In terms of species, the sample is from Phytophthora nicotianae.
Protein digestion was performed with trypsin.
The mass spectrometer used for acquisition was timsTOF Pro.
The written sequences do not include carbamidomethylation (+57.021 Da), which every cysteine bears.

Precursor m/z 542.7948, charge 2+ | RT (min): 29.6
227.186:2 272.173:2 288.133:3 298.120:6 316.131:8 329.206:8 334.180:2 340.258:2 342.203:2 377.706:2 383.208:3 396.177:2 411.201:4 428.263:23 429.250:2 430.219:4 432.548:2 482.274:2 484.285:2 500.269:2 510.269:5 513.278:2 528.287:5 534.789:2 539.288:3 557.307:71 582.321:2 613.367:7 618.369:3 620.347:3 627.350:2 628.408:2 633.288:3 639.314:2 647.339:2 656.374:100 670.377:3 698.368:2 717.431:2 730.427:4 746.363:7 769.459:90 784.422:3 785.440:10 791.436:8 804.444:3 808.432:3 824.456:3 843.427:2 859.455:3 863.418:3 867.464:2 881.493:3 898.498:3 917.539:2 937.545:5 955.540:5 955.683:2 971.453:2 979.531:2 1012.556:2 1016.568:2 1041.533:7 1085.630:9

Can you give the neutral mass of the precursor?
1083.575 Da. Working: subtract the proton mass 1.00728 from the m/z, then multiply by 2.

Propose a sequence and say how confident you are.
EWLVEVGPR - 0.99

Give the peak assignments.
{"y2": 272.173, "a2": 288.133, "b2-H2O": 298.120, "b2": 316.131, "LVE internal": 342.203, "b3-H2O": 411.201, "y4": 428.263, "b4-H2O": 510.269, "b4": 528.287, "y5": 557.307, "b5-H2O": 639.314, "y6": 656.374, "y7": 769.459, "y8": 955.540}